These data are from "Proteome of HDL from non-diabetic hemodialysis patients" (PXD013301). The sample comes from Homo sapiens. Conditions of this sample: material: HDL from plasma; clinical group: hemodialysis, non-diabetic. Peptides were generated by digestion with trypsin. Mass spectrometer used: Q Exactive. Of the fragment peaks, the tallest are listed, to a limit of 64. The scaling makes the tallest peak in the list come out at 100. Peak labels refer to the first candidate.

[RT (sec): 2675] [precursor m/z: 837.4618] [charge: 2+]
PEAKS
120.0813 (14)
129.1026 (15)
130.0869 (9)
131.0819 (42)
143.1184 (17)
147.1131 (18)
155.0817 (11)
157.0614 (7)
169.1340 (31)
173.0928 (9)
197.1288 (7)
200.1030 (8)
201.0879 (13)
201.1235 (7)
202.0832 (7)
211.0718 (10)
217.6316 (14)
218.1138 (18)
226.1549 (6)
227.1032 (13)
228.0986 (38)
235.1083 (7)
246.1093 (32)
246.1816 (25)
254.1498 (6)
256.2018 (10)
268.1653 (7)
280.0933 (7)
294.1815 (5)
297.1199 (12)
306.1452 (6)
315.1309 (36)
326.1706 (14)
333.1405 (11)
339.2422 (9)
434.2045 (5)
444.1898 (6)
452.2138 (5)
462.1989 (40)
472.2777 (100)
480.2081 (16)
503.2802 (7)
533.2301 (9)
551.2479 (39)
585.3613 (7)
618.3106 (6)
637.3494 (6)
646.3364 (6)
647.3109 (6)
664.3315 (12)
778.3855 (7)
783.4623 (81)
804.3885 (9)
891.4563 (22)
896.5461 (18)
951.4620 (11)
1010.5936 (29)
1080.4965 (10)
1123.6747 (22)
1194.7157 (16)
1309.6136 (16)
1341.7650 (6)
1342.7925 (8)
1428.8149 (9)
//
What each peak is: y1 +K = 147.1131; y2 +V = 246.1816; y4 +PE = 472.2777; y5 +L = 585.3613; y7 +PT = 783.4623; y8 +L = 896.5461; y9 +N = 1010.5936; y10 +L = 1123.6747; y11 +A = 1194.7157; y13 +SF = 1428.8149; b2 +[Carbamidomethyl]-TS = 246.1093; b3 +S = 333.1405; b4 +F = 480.2081; b5 +A = 551.2479; b6 +L = 664.3315; b8 +NL = 891.4563; y1-H2O = 129.1026; y1-NH3 = 130.0869; b2-H2O = 228.0986; b3-H2O = 315.1309; b4-H2O = 462.1989; a1 = 131.0819; a2 = 218.1138; a4 = 452.2138; PE internal = 227.1032; SF internal = 235.1083; SFA internal = 306.1452; PEV internal = 326.1706; Imm-F = 120.0813
Candidate peptides:
#1 [Carbamidomethyl]-TSSFALNLPTLPEVK [75%]
#2 anything else [25%]